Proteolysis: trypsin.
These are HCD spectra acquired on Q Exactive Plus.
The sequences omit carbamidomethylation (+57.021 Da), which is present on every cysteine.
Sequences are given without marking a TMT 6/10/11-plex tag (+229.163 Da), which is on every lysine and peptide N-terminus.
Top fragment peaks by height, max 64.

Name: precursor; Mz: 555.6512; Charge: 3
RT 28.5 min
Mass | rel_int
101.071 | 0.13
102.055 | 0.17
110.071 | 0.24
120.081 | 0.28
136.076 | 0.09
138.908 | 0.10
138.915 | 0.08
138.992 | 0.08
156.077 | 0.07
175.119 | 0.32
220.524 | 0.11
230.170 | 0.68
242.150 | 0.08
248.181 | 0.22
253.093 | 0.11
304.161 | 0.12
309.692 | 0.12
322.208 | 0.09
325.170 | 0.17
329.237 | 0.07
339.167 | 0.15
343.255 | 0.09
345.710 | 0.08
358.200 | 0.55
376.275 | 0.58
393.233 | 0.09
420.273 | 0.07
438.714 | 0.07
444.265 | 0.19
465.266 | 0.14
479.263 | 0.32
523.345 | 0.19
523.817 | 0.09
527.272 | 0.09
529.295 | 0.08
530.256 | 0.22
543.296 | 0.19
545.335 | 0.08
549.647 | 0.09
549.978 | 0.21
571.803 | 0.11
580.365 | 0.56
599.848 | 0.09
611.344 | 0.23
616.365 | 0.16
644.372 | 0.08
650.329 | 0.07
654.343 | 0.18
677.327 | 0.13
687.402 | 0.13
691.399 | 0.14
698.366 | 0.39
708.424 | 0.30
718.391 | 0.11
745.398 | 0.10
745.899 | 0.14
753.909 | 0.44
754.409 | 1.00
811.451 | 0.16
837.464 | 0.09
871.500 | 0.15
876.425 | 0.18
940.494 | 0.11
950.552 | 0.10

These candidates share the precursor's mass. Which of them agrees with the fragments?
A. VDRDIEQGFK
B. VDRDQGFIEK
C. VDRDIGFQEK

Candidate A, VDRDIEQGFK. In terms of matched b and y ions, the counts are 13 for A, 6 for B and 7 for C.

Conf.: confident
Explained peaks: 101.071 (Q immonium) | 102.055 (E immonium) | 120.081 (F immonium) | 230.170 (intact tag) | 329.237 (b1) | 358.200 (b4^2) | 376.275 (y1) | 444.265 (b2) | 479.263 (b6^2) | 523.345 (y2) | 543.296 (b7^2) | 549.647 (prec-H2O^3) | 549.978 (prec-NH3^3) | 571.803 (b8^2) | 580.365 (y3) | 611.344 (y8^2) | 691.399 (y4-NH3) | 698.366 (b4-NH3) | 708.424 (y4) | 811.451 (b5-NH3) | 837.464 (y5) | 940.494 (b6-NH3) | 950.552 (y6)